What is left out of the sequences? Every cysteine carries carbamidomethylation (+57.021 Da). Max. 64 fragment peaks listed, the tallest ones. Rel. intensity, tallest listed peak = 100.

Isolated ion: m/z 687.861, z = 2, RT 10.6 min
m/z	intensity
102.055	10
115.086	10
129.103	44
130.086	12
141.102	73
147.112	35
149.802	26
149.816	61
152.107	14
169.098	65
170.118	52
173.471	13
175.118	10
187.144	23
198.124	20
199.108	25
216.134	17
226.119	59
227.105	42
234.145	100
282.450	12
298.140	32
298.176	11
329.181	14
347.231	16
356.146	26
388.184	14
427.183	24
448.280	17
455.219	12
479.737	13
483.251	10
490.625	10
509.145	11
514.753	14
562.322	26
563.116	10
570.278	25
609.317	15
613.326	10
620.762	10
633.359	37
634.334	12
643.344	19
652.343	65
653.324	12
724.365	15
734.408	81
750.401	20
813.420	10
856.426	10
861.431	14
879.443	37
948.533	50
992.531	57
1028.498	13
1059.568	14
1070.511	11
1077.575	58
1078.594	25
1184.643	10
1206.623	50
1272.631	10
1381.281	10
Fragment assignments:
y1 +K	147.112
y2 +S	234.145
y3 +I	347.231
y4 +T	448.280
y5 +N	562.322
y6 +A	633.359
y7 +T	734.408
y8 +K(hib)	948.533
y9 +E	1077.575
y10 +E	1206.623
y11++ +P	652.343
b2 +AP	169.098
b3 +E	298.140
b4 +E	427.183
b9	1028.498
b9++	514.753
y1-H2O	129.103
y1-NH3	130.086
y2-H2O	216.134
y9-H2O	1059.568
y11-H2O++	643.344
b8-H2O++	455.219
a2	141.102
internal-PE-CO	199.108
internal-PE	227.105
internal-NTI	329.181
internal-PEE	356.146
internal-TANT	388.184
internal-PEEK(hib)	570.278
E immonium	102.055
Suggested sequence: APEEK(hib)TANTISK (90%)
Modified residues: hydroxyisobutyrylation on K5; Theoretical neutral mass: 1373.7038 Da; Protein: Protein kinase C beta type (Prkcb, P68404); Organism: Mus musculus; Precursor neutral mass: 1373.707 Da

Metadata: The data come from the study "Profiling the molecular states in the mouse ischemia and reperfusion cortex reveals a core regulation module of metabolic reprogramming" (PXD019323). The sample comes from Mus musculus. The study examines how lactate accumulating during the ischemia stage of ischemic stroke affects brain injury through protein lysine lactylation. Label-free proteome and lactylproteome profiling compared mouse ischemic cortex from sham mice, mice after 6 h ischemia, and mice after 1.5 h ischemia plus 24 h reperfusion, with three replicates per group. Protein cleavage by trypsin. Tandem mass spectra were obtained on Q Exactive Plus by means of HCD fragmentation.